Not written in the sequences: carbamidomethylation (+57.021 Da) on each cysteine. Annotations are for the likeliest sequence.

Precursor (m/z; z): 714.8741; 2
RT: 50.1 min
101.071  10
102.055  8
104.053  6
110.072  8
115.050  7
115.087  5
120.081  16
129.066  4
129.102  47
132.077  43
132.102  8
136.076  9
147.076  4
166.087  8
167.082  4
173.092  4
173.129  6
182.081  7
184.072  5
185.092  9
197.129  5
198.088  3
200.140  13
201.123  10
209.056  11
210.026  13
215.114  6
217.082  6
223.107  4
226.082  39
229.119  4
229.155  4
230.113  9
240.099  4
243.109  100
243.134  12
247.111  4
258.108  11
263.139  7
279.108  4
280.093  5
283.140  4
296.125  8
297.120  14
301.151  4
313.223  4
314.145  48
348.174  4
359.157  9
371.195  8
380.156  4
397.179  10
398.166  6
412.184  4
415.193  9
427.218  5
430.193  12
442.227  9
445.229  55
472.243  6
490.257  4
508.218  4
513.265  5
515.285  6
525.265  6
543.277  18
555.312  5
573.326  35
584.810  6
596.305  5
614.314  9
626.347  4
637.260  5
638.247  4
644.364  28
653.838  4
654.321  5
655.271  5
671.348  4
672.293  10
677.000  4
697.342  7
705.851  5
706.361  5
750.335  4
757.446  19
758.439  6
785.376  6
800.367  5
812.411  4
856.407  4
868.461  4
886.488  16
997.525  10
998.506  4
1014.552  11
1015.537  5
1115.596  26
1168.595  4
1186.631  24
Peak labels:
| m/z | ion |
|---|---|
| 101.071 | Imm-Q |
| 102.055 | Imm-E |
| 132.102 | y1 |
| 167.082 | int(PS-18) |
| 173.092 | int(AT) |
| 185.092 | int(PS) |
| 200.140 | int(AK) |
| 215.114 | a2 |
| 217.082 | int(SE) |
| 226.082 | b2-17 |
| 230.113 | int(TQ) |
| 240.099 | int(QE-18) |
| 243.109 | b2 |
| 243.134 | y2-18 |
| 258.108 | int(QE) |
| 283.140 | int(QAT-18) |
| 297.120 | b3-17 |
| 301.151 | int(QAT) |
| 313.223 | int(IAK) |
| 314.145 | b3 |
| 348.174 | y3 |
| 359.157 | int(TQE) |
| 371.195 | int(QEI) |
| 397.179 | b4-18 |
| 398.166 | b4-17 |
| 415.193 | b4 |
| 427.218 | y4-18 |
| 430.193 | int(ATQE) |
| 442.227 | int(QEIA) |
| 445.229 | y4 |
| 472.243 | int(TQEI) |
| 555.312 | y5-18 |
| 573.326 | y5 |
| 584.810 | b11^2 |
| 626.347 | y6-18 |
| 644.364 | y6 |
| 655.271 | b6-17 |
| 672.293 | b6 |
| 706.361 | precursor-17^2 |
| 757.446 | y7 |
| 785.376 | b7 |
| 856.407 | b8 |
| 886.488 | y8 |
| 997.525 | y9-17 |
| 1014.552 | y9 |
| 1115.596 | y10 |
| 1168.595 | b11 |
| 1186.631 | y11 |
Sequences that fit:
1) NQATQEIAKPSEL | highly likely, 90%
Modified residues: none
Elemental formula: C60H101N17O23
Bonds covered: 11 of 12
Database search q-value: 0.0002
From protein: Nck-associated protein 1 (NCKAP1, Q9Y2A7)
Species: Homo sapiens
Precursor neutral mass: 1427.734 Da

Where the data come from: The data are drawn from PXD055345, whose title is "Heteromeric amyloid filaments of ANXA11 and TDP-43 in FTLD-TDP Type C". This sample is of Homo sapiens origin. Conditions of this sample: material: prefrontal cortex, sarkosyl-insoluble filament extract; clinical group: FTLD-TDP type C; extract: sarkosyl-insoluble, chymotrypsin digest; fraction: 1. The digesting enzyme was chymotrypsin. Setup: Q Exactive Plus, HCD.